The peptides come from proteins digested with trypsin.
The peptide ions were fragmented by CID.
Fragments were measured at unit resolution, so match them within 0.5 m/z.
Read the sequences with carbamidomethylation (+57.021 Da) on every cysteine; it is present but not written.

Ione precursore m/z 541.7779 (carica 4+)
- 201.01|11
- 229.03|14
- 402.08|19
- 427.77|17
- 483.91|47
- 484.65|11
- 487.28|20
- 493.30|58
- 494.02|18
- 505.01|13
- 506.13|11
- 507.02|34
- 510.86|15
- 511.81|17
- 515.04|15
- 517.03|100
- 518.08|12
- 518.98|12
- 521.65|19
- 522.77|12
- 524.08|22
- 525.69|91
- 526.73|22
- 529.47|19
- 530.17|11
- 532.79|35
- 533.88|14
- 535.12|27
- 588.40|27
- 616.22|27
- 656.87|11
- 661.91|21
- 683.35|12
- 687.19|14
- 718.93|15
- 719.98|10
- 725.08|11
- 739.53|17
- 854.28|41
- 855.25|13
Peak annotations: y4 402.08, y5 517.03, y6 616.22, y7 687.19, y10++ 484.65, y13++ 656.87, y15+++ 521.65, b8++ 507.02, b13++ 739.53, b13+++ 493.30, y2-NH3 229.03, b12-H2O++ 661.91, y5 13C 518.08
Top candidate: RINM[+15.9949]AHLCIAGSHAVN[+0.9840]GVAR (confidence 85%)
Molecular formula: C89H150N32O27S2
Error: +1.6 ppm
Explained intensity: 38%
Neutral mass: 2163.082 Da